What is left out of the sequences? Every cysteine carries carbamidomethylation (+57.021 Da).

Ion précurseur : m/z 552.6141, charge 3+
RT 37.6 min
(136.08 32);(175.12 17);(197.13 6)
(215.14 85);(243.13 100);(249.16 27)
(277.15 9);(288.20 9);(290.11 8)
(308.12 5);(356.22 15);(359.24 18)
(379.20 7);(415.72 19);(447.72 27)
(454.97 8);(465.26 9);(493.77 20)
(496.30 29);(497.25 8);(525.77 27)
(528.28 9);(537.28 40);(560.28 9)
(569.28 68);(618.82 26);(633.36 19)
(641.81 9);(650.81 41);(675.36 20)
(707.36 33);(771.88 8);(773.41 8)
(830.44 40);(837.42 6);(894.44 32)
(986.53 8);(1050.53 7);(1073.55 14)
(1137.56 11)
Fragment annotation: 175.12 -> y1 +R; 288.20 -> y2 +L; 359.24 -> y3 +A; 496.30 -> y4 +H; 633.36 -> y5 +H; 837.42 -> y7 +GM(+15.99); 894.44 -> y8 +G; 447.72 -> y8²⁺; 1050.53 -> y10 +GV; 525.77 -> y10²⁺; 1137.56 -> y11 +S; 569.28 -> y11²⁺; 650.81 -> y12²⁺ +Y; 707.36 -> y13²⁺ +L; 771.88 -> y14²⁺ +E; 243.13 -> b2 +LE; 356.22 -> b3 +L; 773.41 -> y7-CH4SO; 830.44 -> y8-CH4SO; 415.72 -> y8-CH4SO²⁺; 986.53 -> y10-CH4SO; 493.77 -> y10-CH4SO²⁺; 1073.55 -> y11-CH4SO; 537.28 -> y11-CH4SO²⁺; 560.28 -> y11-H2O²⁺; 618.82 -> y12-CH4SO²⁺; 641.81 -> y12-H2O²⁺; 675.36 -> y13-CH4SO²⁺; 215.14 -> a2; 249.16 -> int. LY-CO; 277.15 -> int. LY; 290.11 -> int. YSG-H2O; 308.12 -> int. YSG; 136.08 -> Imm-Y
Candidate: LELYSGVGGM(+15.99)HHALR (confidence 99%)
Modified residues: oxidation on M10
Monoisotopic mass: 1654.8250 Da
Bond coverage: 12 of 14
Precursor neutral mass: 1654.820 Da
Order taken from the database: G6-V7, G9-M10

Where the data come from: This sample is of Homo sapiens origin. Fragmentation: HCD.